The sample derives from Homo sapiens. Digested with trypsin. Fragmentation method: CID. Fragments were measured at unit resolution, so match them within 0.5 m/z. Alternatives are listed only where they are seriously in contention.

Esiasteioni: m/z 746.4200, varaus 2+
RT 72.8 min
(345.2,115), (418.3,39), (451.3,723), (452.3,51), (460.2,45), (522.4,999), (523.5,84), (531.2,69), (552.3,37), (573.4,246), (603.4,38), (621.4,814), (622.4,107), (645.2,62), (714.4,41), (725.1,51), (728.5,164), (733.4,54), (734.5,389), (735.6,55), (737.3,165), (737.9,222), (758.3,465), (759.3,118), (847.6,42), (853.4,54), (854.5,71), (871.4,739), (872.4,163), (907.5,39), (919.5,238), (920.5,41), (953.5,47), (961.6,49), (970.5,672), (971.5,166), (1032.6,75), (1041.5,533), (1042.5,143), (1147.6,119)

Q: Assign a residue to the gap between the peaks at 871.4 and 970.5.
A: The interval measures 99.1 and matches valine (V), residue mass 99.1.

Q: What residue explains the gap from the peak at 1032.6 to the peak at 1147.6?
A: The difference is 115.0, which corresponds to aspartate (D), residue mass 115.0.

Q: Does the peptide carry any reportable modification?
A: No, there is none to report.

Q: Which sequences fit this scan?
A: RIDHVLLNADGIR (0.99)

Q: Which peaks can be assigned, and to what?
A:
345.2: y3
460.2: y4
522.4: b4
523.5: b4 isotope
531.2: y5
603.4: b5-H2O
621.4: b5
622.4: b5 isotope
645.2: y6
734.5: b6
735.6: b6 isotope
737.3: p-H2O++
758.3: y7
759.3: y7 isotope
847.6: b7
853.4: y8-H2O
854.5: y8-NH3
871.4: y8
872.4: y8 isotope
953.5: y9-NH3
961.6: b8
970.5: y9
971.5: y9 isotope
1032.6: b9
1147.6: b10

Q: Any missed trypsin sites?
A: The missed-cleavage count is 1, with no cut after R1.

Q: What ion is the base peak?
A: m/z: 522.4 | Ion: b4 | Description: the first 4 residues (RIDH), charge 1+

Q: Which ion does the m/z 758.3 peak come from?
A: The ion y7 accounts for m/z 758.3: the last 7 residues (LNADGIR), charge 1+.

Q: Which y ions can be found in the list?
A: y3, y4, y5, y6, y7, y8 and y9.